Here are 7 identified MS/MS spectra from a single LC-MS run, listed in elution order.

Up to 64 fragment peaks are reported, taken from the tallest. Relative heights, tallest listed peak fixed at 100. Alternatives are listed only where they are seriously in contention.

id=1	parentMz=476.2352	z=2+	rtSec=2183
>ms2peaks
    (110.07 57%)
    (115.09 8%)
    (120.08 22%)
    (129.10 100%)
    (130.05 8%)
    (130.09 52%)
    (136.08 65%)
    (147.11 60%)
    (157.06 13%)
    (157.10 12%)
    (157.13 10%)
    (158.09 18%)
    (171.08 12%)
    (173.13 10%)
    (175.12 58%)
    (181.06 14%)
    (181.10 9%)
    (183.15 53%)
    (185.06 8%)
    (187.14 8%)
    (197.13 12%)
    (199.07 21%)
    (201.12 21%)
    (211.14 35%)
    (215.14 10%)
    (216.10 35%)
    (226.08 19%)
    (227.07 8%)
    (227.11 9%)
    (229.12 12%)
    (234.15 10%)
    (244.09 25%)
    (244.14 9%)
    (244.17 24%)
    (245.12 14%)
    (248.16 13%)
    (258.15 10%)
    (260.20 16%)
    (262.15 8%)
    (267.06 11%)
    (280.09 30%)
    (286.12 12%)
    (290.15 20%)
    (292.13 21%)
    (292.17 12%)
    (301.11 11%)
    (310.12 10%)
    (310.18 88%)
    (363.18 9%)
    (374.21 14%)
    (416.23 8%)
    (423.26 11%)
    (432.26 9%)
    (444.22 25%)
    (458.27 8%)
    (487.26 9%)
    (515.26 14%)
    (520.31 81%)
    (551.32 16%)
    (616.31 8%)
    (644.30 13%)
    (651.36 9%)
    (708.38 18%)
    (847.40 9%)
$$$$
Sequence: NEGMPIYK
How sure: very high
Also possible: none
Formula: C42H66N10O13S | Error: +2.8 ppm | Protein: DnaJ homolog subfamily A member 4 (Dnaja4, Q9JMC3)
Peaks accounted for:
y1-H2O	129.10
y1-NH3	130.09
Imm-Y	136.08
y1	147.11
a2	216.10
b2-H2O	226.08
b2-NH3	227.07
b2	244.09
internal GMP	286.12
y2-H2O	292.17
b3	301.11
y2	310.18
internal PIY	374.21
y3	423.26
y4	520.31
y5	651.36
y6	708.38

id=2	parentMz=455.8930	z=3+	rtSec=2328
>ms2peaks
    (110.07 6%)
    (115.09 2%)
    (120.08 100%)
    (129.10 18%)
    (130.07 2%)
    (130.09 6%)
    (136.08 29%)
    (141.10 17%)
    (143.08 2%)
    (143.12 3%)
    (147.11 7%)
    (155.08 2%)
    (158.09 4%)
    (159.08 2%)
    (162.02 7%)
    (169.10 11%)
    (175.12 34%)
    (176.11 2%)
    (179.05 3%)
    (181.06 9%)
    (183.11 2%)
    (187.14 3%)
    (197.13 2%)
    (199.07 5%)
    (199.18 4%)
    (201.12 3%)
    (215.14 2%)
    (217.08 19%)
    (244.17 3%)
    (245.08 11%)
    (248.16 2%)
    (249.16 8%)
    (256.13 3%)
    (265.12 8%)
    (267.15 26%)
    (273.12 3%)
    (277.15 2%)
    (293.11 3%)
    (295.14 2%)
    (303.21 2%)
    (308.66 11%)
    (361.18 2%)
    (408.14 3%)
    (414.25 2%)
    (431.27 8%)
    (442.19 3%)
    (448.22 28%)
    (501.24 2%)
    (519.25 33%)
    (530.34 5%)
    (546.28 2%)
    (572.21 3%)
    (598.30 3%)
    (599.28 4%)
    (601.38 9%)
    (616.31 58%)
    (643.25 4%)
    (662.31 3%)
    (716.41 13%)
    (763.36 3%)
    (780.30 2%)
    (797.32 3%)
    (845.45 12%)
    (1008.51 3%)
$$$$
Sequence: DELYEDAVQKR
How sure: very high
Also possible: none
Formula: C58H92N16O22 | Error: -0.0 ppm | Protein: Peroxisomal acyl-coenzyme A oxidase 2 (Acox2, Q9QXD1)
Peaks accounted for:
Imm-Y	136.08
y1-NH3	158.09
y1	175.12
a2	217.08
b2	245.08
y2	303.21
internal YED	408.14
y3-NH3	414.25
y3	431.27
y4	530.34
y5	601.38
y6	716.41
y7	845.45
y8	1008.51
Likely interfering peptide: FFPASADR (2+, m/z 455.73): b2 295.14, y3 361.18, y4 448.22, y5 519.25, y6 616.31

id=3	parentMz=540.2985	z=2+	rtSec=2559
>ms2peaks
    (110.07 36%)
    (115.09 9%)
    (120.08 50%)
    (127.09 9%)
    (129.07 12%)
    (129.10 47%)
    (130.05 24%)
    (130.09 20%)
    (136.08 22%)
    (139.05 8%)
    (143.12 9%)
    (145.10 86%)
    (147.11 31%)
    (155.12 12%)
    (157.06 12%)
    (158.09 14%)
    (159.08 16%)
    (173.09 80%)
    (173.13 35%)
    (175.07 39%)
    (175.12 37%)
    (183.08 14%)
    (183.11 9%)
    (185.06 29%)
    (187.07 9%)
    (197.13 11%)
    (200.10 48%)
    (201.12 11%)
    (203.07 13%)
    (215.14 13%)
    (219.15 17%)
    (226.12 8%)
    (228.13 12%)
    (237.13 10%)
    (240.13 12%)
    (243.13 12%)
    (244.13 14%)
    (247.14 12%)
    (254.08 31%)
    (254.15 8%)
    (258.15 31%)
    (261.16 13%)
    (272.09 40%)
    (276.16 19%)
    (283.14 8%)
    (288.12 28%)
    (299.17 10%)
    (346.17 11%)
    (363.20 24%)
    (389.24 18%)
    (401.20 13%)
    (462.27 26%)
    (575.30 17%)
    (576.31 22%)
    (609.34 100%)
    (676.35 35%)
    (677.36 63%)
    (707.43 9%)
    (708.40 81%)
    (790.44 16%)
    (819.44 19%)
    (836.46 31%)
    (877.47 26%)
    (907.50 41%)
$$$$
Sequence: TAAQVFVSTR
How sure: very high
Also possible: none
Formula: C47H78N14O15 | Error: +4.9 ppm | Protein: Dimethylaniline monooxygenase [N-oxide-forming] 2 (Fmo2, Q8K2I3)
Peaks accounted for:
Imm-F	120.08
a2	145.10
y1-NH3	158.09
b2	173.09
y1	175.12
b3-H2O	226.12
b3	244.13
internal AQV	299.17
y3-NH3	346.17
y3	363.20
y4	462.27
y5	609.34
y6	708.40
y7-NH3	819.44
y7	836.46
y8	907.50

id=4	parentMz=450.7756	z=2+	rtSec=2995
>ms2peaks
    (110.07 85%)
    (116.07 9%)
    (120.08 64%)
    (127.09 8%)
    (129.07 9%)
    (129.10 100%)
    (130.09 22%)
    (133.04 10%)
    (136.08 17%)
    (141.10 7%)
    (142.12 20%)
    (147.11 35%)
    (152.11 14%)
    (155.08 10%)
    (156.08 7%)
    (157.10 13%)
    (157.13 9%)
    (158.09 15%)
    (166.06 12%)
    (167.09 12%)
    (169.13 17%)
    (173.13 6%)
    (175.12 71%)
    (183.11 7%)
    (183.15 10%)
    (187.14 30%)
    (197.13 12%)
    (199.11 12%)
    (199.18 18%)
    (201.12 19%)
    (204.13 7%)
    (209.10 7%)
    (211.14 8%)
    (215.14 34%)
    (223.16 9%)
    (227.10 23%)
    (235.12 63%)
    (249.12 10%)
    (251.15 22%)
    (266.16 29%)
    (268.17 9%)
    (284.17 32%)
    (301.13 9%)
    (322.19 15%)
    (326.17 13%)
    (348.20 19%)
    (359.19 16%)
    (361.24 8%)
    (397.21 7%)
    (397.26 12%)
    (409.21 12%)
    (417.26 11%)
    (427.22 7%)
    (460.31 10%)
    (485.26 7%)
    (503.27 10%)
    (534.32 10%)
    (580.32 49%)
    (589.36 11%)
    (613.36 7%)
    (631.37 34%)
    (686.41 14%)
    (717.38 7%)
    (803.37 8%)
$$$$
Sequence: LTPEVTLK
How sure: high
Also possible: none
Formula: C41H73N9O13 | Error: +4.3 ppm | Protein: Coiled-coil domain-containing protein 17 (Ccdc17, Q8CE13)
Peaks accounted for:
y1-H2O	129.10
y1-NH3	130.09
y1	147.11
a2	187.14
b2-H2O	197.13
b2	215.14
y3	361.24
y4	460.31
y5	589.36
y6	686.41

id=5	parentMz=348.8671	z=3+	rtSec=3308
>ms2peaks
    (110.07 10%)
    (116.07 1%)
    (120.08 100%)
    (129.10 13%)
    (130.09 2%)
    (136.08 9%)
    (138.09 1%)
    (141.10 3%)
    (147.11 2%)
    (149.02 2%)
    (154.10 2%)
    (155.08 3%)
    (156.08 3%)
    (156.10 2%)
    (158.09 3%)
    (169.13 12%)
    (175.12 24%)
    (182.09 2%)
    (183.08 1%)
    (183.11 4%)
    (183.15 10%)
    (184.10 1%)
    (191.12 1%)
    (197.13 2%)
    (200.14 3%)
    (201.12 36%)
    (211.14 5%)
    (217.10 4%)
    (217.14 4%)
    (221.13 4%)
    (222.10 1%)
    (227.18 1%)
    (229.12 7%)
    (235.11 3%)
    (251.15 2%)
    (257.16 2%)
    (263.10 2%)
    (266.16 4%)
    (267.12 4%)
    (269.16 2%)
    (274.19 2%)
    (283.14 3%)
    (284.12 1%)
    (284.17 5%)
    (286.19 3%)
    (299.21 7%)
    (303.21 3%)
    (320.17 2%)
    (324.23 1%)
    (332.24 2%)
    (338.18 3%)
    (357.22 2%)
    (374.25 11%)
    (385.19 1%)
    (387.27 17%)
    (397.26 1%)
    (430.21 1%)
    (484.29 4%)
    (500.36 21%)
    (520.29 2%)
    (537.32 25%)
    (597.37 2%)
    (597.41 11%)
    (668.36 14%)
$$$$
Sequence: QATFLSLHK
How sure: very high
Also possible: none
Formula: C48H77N13O13 | Error: +3.0 ppm | Protein: Death domain-containing protein CRADD (Cradd, O88843)
Peaks accounted for:
Imm-H	110.07
Imm-F	120.08
y1-H2O	129.10
y1-NH3	130.09
y1	147.11
b2-H2O	182.09
b2-NH3	183.08
y2-H2O	266.16
b3-H2O	283.14
b3-NH3	284.12
y2	284.17
internal SLH-H2O	320.17
internal SLH	338.18
y3	397.26
b4-H2O	430.21
y4	484.29
y5	597.37

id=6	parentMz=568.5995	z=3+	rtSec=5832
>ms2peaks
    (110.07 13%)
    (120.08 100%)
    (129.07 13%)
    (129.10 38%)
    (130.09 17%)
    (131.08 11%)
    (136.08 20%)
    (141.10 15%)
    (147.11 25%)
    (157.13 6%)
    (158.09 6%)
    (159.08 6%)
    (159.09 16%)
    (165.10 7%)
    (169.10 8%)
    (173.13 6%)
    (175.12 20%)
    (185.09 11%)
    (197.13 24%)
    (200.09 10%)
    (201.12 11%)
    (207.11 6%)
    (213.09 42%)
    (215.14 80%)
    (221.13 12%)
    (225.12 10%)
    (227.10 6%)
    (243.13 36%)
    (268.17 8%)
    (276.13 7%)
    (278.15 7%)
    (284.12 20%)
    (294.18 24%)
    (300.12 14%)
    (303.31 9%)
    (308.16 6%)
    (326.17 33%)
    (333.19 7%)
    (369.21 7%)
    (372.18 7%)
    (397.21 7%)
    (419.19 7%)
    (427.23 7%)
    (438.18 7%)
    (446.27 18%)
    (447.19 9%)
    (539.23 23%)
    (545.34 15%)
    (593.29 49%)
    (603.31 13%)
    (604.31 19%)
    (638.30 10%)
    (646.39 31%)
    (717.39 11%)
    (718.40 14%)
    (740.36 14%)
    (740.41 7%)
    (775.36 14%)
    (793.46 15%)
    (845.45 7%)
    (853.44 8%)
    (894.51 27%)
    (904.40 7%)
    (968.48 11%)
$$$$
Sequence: IELEEWEHVTC(+57.02)MK
How sure: very high
Also possible: none
Formula: C74H114N18O24S2 | Error: +4.2 ppm | Protein: Cleavage and polyadenylation specificity factor subunit 1 (Cpsf1, Q9EPU4)
Peaks accounted for:
Imm-H	110.07
y1-H2O	129.10
y1-NH3	130.09
y1	147.11
Imm-W	159.09
a2	215.14
b2-H2O	225.12
b2	243.13
y2	278.15
internal ELE	372.18
y3	438.18
y4	539.23
y5	638.30
y6	775.36
y7	904.40
Likely interfering peptide: EITFTVLASR (2+, m/z 568.82): y1 175.12, y3 333.19, y4 446.27, y5 545.34, y6 646.39, y7 793.46, y8 894.51

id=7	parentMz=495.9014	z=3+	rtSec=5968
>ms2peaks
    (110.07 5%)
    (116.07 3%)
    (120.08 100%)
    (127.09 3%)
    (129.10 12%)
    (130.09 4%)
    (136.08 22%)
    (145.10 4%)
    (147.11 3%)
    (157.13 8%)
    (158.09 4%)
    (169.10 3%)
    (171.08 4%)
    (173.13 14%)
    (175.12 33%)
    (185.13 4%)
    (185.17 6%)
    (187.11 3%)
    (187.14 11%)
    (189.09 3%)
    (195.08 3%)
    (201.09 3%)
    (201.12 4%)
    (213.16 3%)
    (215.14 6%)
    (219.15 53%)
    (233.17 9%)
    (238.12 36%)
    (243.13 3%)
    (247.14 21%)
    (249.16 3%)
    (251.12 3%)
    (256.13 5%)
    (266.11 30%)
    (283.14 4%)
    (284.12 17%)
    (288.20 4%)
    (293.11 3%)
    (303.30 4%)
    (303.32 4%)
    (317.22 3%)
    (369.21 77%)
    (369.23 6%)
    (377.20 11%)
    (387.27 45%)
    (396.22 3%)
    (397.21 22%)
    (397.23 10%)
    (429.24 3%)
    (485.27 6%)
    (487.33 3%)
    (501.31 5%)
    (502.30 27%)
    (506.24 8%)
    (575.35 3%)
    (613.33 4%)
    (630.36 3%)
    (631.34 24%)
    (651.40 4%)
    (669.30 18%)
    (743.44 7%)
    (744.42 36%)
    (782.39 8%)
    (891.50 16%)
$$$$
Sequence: TDSTAEVIYEAMR
How sure: high
Also possible: none
Formula: C62H100N16O24S | Error: +0.4 ppm | Protein: DCC-interacting protein 13-beta (Appl2, Q8K3G9)
Peaks accounted for:
Imm-Y	136.08
y1-NH3	158.09
y1	175.12
a2	189.09
y3	377.20
y4	506.24
y5	669.30
y6	782.39
Likely interfering peptide: VFLENVIR (2+, m/z 495.29): b2 247.14, y2 288.20, y3 387.27, y4 501.31, y5 630.36, y6 743.44

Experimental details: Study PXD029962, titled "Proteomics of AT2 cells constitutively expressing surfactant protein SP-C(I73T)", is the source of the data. Sampled organism(s): Mus musculus. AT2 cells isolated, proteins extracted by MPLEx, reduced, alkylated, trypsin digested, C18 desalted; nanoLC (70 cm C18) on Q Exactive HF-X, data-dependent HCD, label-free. Proteolytic enzyme: trypsin. These are HCD spectra.